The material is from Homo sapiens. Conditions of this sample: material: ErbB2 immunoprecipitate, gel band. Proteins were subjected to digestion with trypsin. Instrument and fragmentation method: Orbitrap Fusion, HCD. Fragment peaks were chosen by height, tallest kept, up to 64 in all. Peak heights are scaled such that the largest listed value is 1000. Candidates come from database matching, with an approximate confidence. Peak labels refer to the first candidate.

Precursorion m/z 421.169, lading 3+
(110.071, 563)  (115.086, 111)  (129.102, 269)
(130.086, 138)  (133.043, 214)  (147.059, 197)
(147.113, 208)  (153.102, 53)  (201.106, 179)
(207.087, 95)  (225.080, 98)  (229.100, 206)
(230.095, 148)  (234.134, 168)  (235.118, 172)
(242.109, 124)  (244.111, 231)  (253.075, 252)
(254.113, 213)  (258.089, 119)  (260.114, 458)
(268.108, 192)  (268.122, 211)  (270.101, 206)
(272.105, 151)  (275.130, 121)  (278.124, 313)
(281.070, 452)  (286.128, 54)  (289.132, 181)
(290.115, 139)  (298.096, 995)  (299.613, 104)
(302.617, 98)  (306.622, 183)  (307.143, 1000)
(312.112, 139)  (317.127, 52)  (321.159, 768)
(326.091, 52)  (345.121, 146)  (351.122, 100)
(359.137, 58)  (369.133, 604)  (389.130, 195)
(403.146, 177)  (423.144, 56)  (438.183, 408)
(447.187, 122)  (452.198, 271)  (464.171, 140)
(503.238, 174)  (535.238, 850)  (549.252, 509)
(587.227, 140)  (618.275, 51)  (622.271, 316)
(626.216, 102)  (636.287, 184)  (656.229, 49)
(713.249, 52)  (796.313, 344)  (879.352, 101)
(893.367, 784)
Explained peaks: 307.14 -> y2+ | 535.24 -> y4+ | 893.37 -> y7+ | 369.13 -> b3+ | 110.07 -> imm. H | 438.18 -> y3+ | 796.31 -> y6+ | 622.27 -> y5+ | 129.10 -> y1-H2O+ | 133.04 -> imm. C(cam) | 268.12 -> y4++ | 147.11 -> y1+ | 389.13 -> internal PMC[Carbamidomethyl] | 289.13 -> y2-H2O+ | 587.23 -> internal PC[Propionamide]SPM | 290.12 -> y2-NH3+ | 130.09 -> y1-NH3+ | 447.19 -> y7++ | 351.12 -> b3-H2O+ | 359.14 -> internal PC[Propionamide]S
ID: AC[Carbamidomethyl]HPC[Propionamide]SPMC[Carbamidomethyl]K
Match probability: 90%
Bond coverage: 7 of 9
Source protein: Receptor tyrosine-protein kinase erbB-2 (ERBB2, P04626)
Location: 191-200
Taxon: Homo sapiens
Observed mass: 1260.485 Da
Order taken from the database: A1-H3